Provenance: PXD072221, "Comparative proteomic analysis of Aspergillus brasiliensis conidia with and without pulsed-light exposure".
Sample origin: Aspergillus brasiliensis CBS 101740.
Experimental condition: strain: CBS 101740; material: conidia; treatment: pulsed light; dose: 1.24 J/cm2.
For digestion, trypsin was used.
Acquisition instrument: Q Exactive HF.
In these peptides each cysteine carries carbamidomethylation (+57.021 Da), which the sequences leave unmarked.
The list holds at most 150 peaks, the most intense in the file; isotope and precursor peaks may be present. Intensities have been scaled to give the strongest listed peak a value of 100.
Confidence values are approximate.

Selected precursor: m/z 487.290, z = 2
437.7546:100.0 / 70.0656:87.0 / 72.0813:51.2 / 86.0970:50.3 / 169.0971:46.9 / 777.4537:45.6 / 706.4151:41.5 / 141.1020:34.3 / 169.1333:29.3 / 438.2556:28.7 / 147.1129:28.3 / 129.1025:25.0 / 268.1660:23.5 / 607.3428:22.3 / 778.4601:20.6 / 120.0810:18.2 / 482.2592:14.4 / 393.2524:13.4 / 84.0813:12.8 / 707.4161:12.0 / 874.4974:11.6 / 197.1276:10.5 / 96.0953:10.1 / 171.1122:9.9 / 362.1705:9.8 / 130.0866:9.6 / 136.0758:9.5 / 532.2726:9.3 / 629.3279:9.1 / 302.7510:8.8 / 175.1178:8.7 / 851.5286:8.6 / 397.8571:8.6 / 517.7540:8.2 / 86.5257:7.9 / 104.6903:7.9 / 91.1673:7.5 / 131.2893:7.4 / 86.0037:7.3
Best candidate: VPAVVDFVK
How sure: confident
Lower-ranked matches: nothing close
Modifications: none | Formula: C47H76N10O12 | Monoisotopic mass: 972.5644 Da | Intensity explained: 82% | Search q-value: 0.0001 | Taxon: Aspergillus brasiliensis
What each peak is: P immonium at 70.0656 | V immonium at 72.0813 | K-NH3 immonium at 84.0813 | F immonium at 120.0810 | y1-H2O at 129.1025 | y1-NH3 at 130.0866 | PA-CO internal at 141.1020 | y1 at 147.1129 | PA internal at 169.0971 | a2 at 169.1333 | AV internal at 171.1122 | b2 at 197.1276 | b3 at 268.1660 | VDF internal at 362.1705 | y3 at 393.2524 | y8++ at 437.7546 | y8++ M+1 at 438.2556 | PAVVD internal at 482.2592 | y5 at 607.3428 | PAVVDF internal at 629.3279 | y6 at 706.4151 | y6 M+1 at 707.4161 | y7 at 777.4537 | y7 M+1 at 778.4601 | y8 at 874.4974